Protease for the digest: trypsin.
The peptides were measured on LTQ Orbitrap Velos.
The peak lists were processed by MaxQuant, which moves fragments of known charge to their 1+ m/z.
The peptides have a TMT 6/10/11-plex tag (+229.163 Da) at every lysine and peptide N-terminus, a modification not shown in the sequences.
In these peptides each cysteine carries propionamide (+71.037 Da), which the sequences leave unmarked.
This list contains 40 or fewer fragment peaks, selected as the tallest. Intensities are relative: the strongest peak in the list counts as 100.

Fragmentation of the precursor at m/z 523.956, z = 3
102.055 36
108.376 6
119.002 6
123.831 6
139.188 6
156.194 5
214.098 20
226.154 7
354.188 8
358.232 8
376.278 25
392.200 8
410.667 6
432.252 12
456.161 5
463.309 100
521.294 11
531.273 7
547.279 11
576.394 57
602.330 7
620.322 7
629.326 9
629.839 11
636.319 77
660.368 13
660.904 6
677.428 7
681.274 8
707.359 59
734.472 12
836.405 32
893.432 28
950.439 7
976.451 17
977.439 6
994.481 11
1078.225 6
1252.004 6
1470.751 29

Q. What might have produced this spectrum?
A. GAYDAQ[Deamidated]GTLSK (confidence 99%)

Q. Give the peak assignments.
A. y1 +K at 376.278; y2 +S at 463.309; y3 +L at 576.394; y4 +T at 677.428; y5 +G at 734.472; y6++ +Q[Deamidated] at 432.252; b2 +GA at 358.232; b3 +Y at 521.294; b4 +D at 636.319; b5 +A at 707.359; b6 +Q[Deamidated] at 836.405; b7 +G at 893.432; b8 +T at 994.481; b8-H2O at 976.451; b8-NH3 at 977.439

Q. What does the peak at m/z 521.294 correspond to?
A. m/z 521.294 is b3: the first 3 residues (GAY), charge 1+.